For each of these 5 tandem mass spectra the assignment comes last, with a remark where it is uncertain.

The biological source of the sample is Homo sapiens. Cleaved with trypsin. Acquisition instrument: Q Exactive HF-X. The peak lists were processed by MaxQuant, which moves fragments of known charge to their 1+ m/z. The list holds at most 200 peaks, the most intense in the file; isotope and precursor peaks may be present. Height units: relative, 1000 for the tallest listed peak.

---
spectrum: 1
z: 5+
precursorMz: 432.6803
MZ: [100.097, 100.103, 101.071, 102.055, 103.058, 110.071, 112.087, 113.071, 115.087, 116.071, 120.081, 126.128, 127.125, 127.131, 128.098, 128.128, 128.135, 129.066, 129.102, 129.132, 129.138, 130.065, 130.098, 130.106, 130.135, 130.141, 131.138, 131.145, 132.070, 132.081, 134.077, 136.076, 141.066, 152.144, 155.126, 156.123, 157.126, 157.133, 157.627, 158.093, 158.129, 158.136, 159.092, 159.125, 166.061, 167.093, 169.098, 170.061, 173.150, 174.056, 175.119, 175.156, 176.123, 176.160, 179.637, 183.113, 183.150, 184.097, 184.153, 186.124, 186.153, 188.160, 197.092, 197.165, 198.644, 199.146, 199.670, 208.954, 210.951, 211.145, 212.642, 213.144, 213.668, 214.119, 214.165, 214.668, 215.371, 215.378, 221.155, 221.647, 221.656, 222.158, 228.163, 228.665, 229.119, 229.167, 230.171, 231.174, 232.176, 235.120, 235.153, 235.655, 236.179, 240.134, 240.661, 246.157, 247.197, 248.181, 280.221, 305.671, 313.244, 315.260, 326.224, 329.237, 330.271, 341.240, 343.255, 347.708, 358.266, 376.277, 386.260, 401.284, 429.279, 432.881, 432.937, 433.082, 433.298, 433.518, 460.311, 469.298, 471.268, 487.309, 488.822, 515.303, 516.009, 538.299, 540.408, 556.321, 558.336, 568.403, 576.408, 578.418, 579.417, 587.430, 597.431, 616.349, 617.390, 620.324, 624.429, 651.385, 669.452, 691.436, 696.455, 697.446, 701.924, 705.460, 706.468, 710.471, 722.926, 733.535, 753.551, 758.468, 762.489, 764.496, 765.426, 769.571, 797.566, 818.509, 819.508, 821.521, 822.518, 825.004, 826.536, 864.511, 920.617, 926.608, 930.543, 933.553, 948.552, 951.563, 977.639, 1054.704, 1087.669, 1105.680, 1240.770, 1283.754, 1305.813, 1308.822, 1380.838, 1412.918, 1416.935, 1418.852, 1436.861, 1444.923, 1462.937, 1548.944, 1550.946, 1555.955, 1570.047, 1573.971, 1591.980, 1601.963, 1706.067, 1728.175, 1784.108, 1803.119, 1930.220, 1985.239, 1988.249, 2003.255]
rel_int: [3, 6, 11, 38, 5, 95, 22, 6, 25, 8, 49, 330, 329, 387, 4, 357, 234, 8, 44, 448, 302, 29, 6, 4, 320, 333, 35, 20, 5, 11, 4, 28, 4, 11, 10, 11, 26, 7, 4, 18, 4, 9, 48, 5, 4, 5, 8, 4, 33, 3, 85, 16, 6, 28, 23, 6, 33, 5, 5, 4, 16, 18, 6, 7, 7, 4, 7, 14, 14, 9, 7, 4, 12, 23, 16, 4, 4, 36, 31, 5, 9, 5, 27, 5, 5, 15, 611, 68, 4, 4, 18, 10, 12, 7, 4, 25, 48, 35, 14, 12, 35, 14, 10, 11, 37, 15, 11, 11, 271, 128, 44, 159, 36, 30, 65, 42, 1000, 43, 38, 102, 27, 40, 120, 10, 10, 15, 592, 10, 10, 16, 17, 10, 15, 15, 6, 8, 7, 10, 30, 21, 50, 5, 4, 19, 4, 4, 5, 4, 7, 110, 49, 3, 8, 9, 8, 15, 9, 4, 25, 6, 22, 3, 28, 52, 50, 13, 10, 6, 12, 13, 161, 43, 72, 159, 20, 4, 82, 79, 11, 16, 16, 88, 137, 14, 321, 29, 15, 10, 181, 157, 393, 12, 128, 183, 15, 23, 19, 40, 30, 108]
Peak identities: 376.277 -> y1 | 733.535 -> y2 | 460.311 -> y3^2 | 488.822 -> y4^2 | 1105.680 -> y5 | 1462.937 -> y6 | 1591.980 -> y7 | 358.266 -> b1 | 179.637 -> b1^2 | 228.163 -> b2^2 | 568.403 -> b3 | 697.446 -> b4 | 1054.704 -> b5 | 1240.770 -> b7 | 1784.108 -> b9 | 1087.669 -> y5-18 | 1444.923 -> y6-18 | 1573.971 -> y7-18 | 330.271 -> a1 | 540.408 -> a3 | 669.452 -> a4 | 429.279 -> parent-17^5 | 183.150 -> int. PL-28 | 211.145 -> int. PL | 469.298 -> int. EK[TMT6plex]-18 | 487.309 -> int. EK[TMT6plex] | 616.349 -> int. EK[TMT6plex]E | 102.055 -> imm(E) | 159.092 -> imm(W) | 230.171 -> tag ion | 126.128 -> reporter ion | 127.125 -> reporter ion | 127.131 -> reporter ion | 128.128 -> reporter ion | 128.135 -> reporter ion | 129.132 -> reporter ion | 129.138 -> reporter ion | 130.135 -> reporter ion | 130.141 -> reporter ion | 131.138 -> reporter ion | 131.145 -> reporter ion | 103.058 -> imm(E) iso1 | 184.153 -> int. PL-28 iso1 | 228.665 -> b2^2 iso1 | 231.174 -> tag ion iso1 | 232.176 -> tag ion iso2
Best hit: [TMT6plex]-KPLEK[TMT6plex]EGWK[TMT6plex]K[TMT6plex] (high)
Monoisotopic mass: 2158.3649 Da

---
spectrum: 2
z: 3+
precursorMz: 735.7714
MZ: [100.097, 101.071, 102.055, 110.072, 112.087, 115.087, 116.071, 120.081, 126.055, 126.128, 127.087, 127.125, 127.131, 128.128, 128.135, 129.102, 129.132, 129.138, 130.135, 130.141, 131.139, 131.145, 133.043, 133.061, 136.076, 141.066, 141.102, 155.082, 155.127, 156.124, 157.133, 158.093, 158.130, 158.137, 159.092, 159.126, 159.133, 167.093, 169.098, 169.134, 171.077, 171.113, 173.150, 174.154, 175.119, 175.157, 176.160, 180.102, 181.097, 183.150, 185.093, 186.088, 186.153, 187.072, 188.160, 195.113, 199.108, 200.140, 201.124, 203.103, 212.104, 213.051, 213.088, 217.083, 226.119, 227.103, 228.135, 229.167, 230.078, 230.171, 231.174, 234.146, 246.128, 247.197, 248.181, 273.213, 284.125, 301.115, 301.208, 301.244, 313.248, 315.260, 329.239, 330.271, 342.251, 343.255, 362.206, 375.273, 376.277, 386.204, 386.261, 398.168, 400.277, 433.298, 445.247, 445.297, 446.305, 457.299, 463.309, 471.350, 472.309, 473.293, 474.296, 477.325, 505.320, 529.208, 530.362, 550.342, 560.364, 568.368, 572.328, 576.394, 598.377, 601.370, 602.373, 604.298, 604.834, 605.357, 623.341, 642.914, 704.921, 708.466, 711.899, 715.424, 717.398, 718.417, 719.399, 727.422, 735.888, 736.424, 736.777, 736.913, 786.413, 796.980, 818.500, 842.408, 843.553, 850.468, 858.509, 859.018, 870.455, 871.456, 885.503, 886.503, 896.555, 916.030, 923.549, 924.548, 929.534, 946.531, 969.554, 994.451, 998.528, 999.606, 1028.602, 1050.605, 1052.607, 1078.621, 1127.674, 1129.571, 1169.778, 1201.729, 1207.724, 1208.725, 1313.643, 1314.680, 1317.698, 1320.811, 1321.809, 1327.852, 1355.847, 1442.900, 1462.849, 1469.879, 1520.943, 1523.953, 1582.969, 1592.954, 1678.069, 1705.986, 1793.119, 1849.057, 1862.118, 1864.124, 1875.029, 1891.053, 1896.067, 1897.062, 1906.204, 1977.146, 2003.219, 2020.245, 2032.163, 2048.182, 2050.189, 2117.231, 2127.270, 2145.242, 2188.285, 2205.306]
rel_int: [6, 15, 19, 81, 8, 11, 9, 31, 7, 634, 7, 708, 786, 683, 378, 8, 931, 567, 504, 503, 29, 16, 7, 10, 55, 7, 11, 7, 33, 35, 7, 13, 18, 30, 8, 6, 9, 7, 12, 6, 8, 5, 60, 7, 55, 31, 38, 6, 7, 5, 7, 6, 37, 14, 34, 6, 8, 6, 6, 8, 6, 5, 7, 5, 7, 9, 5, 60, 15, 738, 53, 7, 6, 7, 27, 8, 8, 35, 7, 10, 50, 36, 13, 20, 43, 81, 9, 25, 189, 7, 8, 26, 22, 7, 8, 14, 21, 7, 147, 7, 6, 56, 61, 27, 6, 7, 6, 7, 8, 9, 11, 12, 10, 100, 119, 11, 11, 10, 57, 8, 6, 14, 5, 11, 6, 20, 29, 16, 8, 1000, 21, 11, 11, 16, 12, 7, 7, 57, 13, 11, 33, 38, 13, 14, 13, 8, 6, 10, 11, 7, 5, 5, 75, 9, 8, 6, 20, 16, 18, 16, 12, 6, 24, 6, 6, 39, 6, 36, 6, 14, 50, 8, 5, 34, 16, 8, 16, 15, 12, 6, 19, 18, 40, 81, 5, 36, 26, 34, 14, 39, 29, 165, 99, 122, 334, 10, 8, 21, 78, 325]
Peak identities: 376.277 -> y1 | 463.309 -> y2 | 623.341 -> y3 | 850.468 -> y5 | 1207.724 -> y6 | 1320.811 -> y7 | 1678.069 -> y8 | 896.555 -> y9^2 | 187.072 -> b2 | 301.115 -> b3 | 885.503 -> b6 | 1355.847 -> b8 | 1469.879 -> b9 | 1582.969 -> b10 | 445.297 -> y2-18 | 718.417 -> y4-18 | 719.399 -> y4-17 | 2117.231 -> y12-17 | 1327.852 -> a8 | 2205.306 -> parent | 133.043 -> imm(C(cam)) | 230.171 -> tag ion | 126.128 -> reporter ion | 127.125 -> reporter ion | 127.131 -> reporter ion | 128.128 -> reporter ion | 128.135 -> reporter ion | 129.132 -> reporter ion | 129.138 -> reporter ion | 130.135 -> reporter ion | 130.141 -> reporter ion | 131.139 -> reporter ion | 131.145 -> reporter ion | 231.174 -> tag ion iso1 | 886.503 -> b6 iso1 | 1208.725 -> y6 iso1 | 1321.809 -> y7 iso1
Best hit: ADNLNK[TMT6plex]LK[TMT6plex]NLC[Carbamidomethyl]SK[TMT6plex] (high)
Monoisotopic mass: 2204.2920 Da
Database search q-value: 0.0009

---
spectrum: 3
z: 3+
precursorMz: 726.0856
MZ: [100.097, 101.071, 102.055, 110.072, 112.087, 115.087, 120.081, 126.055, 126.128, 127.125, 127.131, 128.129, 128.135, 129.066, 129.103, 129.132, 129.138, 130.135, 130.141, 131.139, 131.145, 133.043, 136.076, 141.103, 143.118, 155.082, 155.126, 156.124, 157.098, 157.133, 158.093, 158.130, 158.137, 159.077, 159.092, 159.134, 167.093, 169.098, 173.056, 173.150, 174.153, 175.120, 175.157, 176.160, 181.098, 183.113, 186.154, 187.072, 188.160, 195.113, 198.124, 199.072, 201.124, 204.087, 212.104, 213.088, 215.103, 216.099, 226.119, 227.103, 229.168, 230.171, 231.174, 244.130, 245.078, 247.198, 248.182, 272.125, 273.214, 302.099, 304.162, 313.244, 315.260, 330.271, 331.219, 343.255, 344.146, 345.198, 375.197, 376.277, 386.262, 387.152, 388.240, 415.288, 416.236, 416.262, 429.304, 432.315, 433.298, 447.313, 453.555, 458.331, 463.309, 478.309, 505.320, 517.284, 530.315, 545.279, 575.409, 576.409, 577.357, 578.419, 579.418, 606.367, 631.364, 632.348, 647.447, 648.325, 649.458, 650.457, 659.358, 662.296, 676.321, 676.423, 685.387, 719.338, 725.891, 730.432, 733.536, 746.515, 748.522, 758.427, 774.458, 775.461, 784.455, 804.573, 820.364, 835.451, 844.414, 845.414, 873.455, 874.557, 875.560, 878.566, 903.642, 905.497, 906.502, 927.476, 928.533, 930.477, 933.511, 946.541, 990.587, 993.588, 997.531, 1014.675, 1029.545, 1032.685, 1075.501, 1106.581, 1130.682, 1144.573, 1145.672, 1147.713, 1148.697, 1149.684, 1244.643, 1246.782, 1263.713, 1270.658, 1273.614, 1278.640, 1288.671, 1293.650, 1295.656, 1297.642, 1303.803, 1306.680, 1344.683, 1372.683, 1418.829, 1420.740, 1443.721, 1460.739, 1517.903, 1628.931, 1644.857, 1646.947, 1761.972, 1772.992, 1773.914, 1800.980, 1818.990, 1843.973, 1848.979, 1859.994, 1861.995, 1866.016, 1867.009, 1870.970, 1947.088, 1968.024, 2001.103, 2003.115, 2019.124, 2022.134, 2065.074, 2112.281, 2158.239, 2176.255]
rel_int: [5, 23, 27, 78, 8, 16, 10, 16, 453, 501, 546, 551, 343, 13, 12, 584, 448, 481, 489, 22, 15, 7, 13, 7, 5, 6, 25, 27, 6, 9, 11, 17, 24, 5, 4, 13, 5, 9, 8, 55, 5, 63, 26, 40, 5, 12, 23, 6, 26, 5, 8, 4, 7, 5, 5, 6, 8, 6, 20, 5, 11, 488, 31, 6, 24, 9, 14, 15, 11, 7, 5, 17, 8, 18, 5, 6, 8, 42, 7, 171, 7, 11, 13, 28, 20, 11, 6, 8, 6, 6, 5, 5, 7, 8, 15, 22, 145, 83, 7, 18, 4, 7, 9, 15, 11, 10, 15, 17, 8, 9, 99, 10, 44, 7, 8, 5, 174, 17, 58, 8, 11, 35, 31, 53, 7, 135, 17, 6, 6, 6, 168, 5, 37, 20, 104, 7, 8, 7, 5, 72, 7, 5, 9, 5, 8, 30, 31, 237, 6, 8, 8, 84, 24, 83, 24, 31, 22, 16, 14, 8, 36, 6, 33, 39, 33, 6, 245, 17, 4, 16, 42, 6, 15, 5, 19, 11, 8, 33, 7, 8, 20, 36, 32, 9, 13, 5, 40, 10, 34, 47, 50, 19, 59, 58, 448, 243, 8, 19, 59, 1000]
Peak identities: 376.277 -> y1 | 733.536 -> y2 | 804.573 -> y3 | 903.642 -> y4 | 1032.685 -> y5 | 1147.713 -> y6 | 1246.782 -> y7 | 1303.803 -> y8 | 1418.829 -> y9 | 1517.903 -> y10 | 1646.947 -> y11 | 1761.972 -> y12 | 1818.990 -> y13 | 415.288 -> b2 | 530.315 -> b3 | 659.358 -> b4 | 758.427 -> b5 | 873.455 -> b6 | 930.477 -> b7 | 1029.545 -> b8 | 1144.573 -> b9 | 1273.614 -> b10 | 1372.683 -> b11 | 1443.721 -> b12 | 1800.980 -> b13 | 1014.675 -> y5-18 | 1130.682 -> y6-17 | 1628.931 -> y11-18 | 330.271 -> a1 | 631.364 -> a4 | 730.432 -> a5 | 1344.683 -> a11 | 1772.992 -> a13 | 2176.255 -> parent | 272.125 -> int. VDG | 302.099 -> int. GDE | 344.146 -> int. DEV | 387.152 -> int. DGVD | 102.055 -> imm(E) | 230.171 -> tag ion | 126.128 -> reporter ion | 127.125 -> reporter ion | 127.131 -> reporter ion | 128.129 -> reporter ion | 128.135 -> reporter ion | 129.132 -> reporter ion | 129.138 -> reporter ion | 130.135 -> reporter ion | 130.141 -> reporter ion | 131.139 -> reporter ion | 131.145 -> reporter ion | 231.174 -> tag ion iso1
Best hit: [TMT6plex]-KGDEVDGVDEVAK[TMT6plex]K[TMT6plex] (low); K[TMT6plex]GDEVDGVDEVAK[TMT6plex]K[TMT6plex] (low)
Localization is not certain.

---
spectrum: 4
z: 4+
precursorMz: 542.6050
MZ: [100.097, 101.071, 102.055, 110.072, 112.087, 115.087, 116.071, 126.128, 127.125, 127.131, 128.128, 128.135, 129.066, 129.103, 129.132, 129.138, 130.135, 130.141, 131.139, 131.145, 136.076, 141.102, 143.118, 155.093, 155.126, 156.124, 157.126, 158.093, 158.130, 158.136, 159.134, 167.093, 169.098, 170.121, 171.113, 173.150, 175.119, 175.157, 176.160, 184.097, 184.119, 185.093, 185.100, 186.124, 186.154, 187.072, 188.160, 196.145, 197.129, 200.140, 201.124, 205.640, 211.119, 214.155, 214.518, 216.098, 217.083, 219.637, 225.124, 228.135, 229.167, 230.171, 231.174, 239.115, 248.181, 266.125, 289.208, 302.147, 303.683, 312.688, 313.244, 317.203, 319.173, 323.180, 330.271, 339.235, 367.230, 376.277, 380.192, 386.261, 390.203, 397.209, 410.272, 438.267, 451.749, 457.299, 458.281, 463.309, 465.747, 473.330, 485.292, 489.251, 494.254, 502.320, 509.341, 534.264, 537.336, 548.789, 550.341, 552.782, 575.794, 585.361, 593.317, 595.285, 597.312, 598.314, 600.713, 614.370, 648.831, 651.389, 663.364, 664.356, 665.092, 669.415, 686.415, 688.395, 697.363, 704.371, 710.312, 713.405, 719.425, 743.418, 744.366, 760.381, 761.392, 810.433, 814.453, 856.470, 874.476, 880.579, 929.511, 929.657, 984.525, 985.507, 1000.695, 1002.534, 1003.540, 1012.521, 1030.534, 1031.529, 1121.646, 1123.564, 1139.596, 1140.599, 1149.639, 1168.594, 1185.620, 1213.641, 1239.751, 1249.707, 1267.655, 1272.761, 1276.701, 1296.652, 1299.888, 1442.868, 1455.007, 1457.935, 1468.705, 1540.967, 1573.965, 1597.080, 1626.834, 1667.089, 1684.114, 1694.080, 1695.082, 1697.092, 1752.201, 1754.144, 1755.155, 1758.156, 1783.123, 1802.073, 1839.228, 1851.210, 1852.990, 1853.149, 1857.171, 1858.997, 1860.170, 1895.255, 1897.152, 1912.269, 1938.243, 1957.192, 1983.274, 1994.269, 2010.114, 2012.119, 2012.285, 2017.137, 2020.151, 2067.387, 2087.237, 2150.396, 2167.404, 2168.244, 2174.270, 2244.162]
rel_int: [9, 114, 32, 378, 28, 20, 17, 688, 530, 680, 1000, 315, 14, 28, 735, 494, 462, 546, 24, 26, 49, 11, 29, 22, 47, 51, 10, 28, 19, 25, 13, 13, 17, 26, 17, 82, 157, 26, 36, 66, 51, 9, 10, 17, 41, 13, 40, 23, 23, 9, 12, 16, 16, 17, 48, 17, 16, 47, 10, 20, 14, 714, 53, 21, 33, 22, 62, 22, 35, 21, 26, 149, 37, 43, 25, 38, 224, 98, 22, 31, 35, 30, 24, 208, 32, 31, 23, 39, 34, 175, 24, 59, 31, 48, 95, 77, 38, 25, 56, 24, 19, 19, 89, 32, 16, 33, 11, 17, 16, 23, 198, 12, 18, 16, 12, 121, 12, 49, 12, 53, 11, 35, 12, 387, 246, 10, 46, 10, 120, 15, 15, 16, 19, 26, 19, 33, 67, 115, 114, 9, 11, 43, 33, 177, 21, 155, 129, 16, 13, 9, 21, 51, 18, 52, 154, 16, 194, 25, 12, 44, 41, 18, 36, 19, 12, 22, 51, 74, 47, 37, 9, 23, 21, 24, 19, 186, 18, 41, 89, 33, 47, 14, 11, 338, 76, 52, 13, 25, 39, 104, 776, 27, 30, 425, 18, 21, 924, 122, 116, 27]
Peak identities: 376.277 -> y1 | 473.330 -> y2 | 929.657 -> y4 | 1000.695 -> y5 | 1455.007 -> y7 | 1754.144 -> y9 | 1851.210 -> y10 | 317.203 -> b1 | 485.292 -> b3 | 713.405 -> b4 | 669.415 -> b8^2 | 1695.082 -> b9 | 289.208 -> a1 | 386.261 -> a2 | 457.299 -> a3 | 1667.089 -> a9 | 2167.404 -> parent | 230.171 -> tag ion | 126.128 -> reporter ion | 127.125 -> reporter ion | 127.131 -> reporter ion | 128.128 -> reporter ion | 128.135 -> reporter ion | 129.132 -> reporter ion | 129.138 -> reporter ion | 130.135 -> reporter ion | 130.141 -> reporter ion | 131.139 -> reporter ion | 131.145 -> reporter ion | 231.174 -> tag ion iso1 | 1755.155 -> y9 iso1
Best hit: [TMT6plex]-SPAK[Succinyl]PK[TMT6plex]AVK[TMT6plex]PK[TMT6plex] (very low)

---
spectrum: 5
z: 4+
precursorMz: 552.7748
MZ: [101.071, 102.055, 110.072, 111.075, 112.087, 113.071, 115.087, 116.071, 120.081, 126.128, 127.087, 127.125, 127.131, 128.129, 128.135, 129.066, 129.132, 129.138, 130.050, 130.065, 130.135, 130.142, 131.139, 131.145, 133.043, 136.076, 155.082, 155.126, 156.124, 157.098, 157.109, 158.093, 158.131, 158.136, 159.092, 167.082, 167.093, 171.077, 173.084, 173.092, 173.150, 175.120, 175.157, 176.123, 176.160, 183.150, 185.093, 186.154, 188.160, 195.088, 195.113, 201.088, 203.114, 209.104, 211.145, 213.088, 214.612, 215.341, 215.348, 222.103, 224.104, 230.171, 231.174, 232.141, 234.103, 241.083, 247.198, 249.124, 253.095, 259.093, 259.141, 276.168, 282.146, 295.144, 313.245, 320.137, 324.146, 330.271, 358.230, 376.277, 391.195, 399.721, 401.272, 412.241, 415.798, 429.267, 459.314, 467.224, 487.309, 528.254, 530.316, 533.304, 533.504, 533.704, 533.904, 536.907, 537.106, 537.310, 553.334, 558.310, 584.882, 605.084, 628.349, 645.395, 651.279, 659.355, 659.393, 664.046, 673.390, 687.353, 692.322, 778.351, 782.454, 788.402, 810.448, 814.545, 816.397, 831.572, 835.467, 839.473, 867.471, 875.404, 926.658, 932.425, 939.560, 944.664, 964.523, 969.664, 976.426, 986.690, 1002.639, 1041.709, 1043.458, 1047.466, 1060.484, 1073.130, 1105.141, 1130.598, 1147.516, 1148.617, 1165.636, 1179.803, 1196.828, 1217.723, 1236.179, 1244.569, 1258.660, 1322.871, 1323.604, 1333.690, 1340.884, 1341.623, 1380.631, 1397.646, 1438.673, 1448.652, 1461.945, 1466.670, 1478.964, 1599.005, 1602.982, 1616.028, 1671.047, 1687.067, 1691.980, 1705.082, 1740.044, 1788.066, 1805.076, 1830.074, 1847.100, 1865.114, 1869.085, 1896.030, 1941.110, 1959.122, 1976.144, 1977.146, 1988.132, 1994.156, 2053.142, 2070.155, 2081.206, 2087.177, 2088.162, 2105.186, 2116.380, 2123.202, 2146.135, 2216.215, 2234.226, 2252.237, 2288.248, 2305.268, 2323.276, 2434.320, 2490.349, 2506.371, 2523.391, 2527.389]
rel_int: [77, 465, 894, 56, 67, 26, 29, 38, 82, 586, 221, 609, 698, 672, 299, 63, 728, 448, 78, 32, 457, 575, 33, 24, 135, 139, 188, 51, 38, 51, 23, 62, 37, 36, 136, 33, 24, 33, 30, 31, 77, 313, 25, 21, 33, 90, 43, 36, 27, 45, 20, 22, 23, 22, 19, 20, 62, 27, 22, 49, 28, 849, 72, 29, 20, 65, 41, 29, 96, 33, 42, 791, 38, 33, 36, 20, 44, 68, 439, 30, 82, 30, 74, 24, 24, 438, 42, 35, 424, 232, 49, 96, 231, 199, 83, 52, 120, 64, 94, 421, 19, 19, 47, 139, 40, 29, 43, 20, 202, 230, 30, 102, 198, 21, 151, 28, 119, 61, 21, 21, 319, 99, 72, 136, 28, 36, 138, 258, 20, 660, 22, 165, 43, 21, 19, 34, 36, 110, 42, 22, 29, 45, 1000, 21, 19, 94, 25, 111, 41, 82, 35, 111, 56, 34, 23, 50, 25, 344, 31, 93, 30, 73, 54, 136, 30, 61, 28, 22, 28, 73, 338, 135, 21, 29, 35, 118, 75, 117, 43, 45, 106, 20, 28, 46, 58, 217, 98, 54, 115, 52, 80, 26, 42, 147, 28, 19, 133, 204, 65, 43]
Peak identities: 175.120 -> y1 | 276.168 -> y2 | 391.195 -> y3 | 528.254 -> y4 | 778.351 -> y6 | 875.404 -> y7 | 932.425 -> y8 | 1060.484 -> y9 | 1147.516 -> y10 | 1244.569 -> y11 | 1341.623 -> y12 | 487.309 -> b2 | 673.390 -> b3 | 810.448 -> b4 | 867.471 -> b5 | 964.523 -> b6 | 1148.617 -> b8 | 1333.690 -> b10 | 157.109 -> y1-18 | 158.093 -> y1-17 | 259.141 -> y2-17 | 1043.458 -> y9-17 | 1323.604 -> y12-18 | 1380.631 -> y13-18 | 1130.598 -> b8-18 | 1258.660 -> b9-18 | 330.271 -> a1 | 459.314 -> a2 | 645.395 -> a3 | 782.454 -> a4 | 839.473 -> a5 | 282.146 -> int. PPS | 467.224 -> int. PPSQG | 101.071 -> imm(Q) | 102.055 -> imm(E) | 110.072 -> imm(H) | 112.087 -> imm(R-17) | 136.076 -> imm(Y) | 159.092 -> imm(W) | 230.171 -> tag ion | 126.128 -> reporter ion | 127.125 -> reporter ion | 127.131 -> reporter ion | 128.129 -> reporter ion | 128.135 -> reporter ion | 129.132 -> reporter ion | 129.138 -> reporter ion | 130.135 -> reporter ion | 130.142 -> reporter ion | 131.139 -> reporter ion | 131.145 -> reporter ion | 111.075 -> imm(H) iso1 | 176.123 -> y1 iso1 | 231.174 -> tag ion iso1
Best hit: K[TMT6plex]EWHGPPSQGPSYHDTR (medium); [TMT6plex]-KEWHGPPSQGPSYHDTR (very low)
Localization is not certain.